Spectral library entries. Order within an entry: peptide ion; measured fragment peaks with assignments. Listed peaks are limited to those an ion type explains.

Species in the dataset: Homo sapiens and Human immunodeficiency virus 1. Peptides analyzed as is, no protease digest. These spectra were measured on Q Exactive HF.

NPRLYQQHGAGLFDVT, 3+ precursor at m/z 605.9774
136.076 88 imm Y
900.468 5 b7
1037.527 6 b8
1165.584 8 b10
1222.607 18 b11
1307.694 15 a12
1335.691 22 b12
1482.758 7 b13
1580.765 8 b14-NH3
1597.785 100 b14
1696.851 5 b15
Certainty: 99%

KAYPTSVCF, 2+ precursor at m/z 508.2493
72.081 50 imm V
74.060 23 imm T
84.081 42 imm K-NH3
120.081 83 imm F
136.076 13 imm Y
166.087 100 y1
171.113 4 int PT-CO
181.097 5 int PT-H2O
199.108 7 int PT
200.140 5 b2
235.108 4 int AY
269.095 35 y2
345.192 5 b3-H2O
363.203 9 b3
385.208 4 int PTSV
449.206 5 int YPTS
488.218 5 int PTSVC
630.325 15 b6-H2O
648.337 11 b6
747.404 14 b7
850.414 5 b8
Certainty: 99%

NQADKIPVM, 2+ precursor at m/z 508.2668
72.081 18 imm V
84.045 8 imm Q-NH3
84.081 39 imm K-NH3
86.097 100 imm L/I
88.040 7 imm D
104.053 11 imm M
150.059 35 y1
225.099 6 b2-H2O
226.082 24 b2-NH3
243.109 46 b2
249.128 5 y2
314.146 11 b3
315.168 5 int ADK
346.180 35 y3
428.251 20 int ADKI
653.322 6 b6-NH3
670.352 15 b6
702.388 6 y6
773.423 5 y7
Certainty: 99%

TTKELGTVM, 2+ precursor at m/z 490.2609
72.081 100 imm V
74.060 9 a1
84.045 3 imm E-H2O
84.081 12 imm K-NH3
86.097 21 imm L/I
102.055 3 imm E
104.053 19 imm M
143.118 3 int LG-CO
150.059 76 y1
171.113 2 int LG
173.129 3 int TV-CO
175.108 8 a2
201.124 3 int TV
203.103 6 b2
249.127 15 y2
460.241 3 b4
573.324 2 b5
630.345 3 b6
713.383 24 b7-H2O
731.393 11 b7
777.416 3 y7
812.451 4 b8-H2O
813.438 5 b8-NH3
Certainty: 99%

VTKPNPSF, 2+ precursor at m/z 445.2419
70.065 41 imm P
72.081 100 imm V
74.060 3 imm T
84.081 13 imm K-NH3
120.081 18 imm F
157.097 3 int PS-CO
166.086 24 y1
173.129 24 a2
185.092 5 int PS
201.123 16 b2
212.103 9 int PN
226.155 3 int KP
230.150 3 int TK
253.118 5 y2
332.161 1 y3-H2O
350.171 13 y3
396.188 2 int PNPS
437.250 2 int KPNP
523.287 3 b5-NH3
540.314 9 b5
561.267 6 y5
609.371 3 a6
620.339 4 b6-NH3
637.366 6 b6
689.361 6 y6
696.403 2 a7
706.388 4 b7-H2O
724.398 3 b7
790.409 3 y7
Certainty: 99%

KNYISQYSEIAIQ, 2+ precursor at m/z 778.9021
130.050 44 y1-NH3
136.076 16 imm Y
147.076 100 y1
157.134 4 int IA-CO
185.128 3 int IA
216.098 4 int SQ
217.082 2 int SE
226.119 3 b2-NH3
243.134 4 y2-NH3
260.160 36 y2
277.154 2 int YI
314.171 2 y3-NH3
330.166 2 int SEI
331.197 6 y3
391.198 2 int NYI
401.203 3 int SEIA
444.281 1 y4
491.297 2 a4
502.265 2 b4-NH3
519.292 9 b4
557.264 2 b9(2+)
734.384 3 b6
897.445 7 b7
984.475 5 b8
1095.507 5 b9-H2O
1096.494 2 b9-NH3
1113.520 33 b9
1226.604 14 b10
1279.630 2 b11-H2O
1280.616 4 b11-NH3
1297.642 42 b11
1382.723 2 a12
1393.700 2 b12-NH3
1410.726 11 b12
Certainty: 99%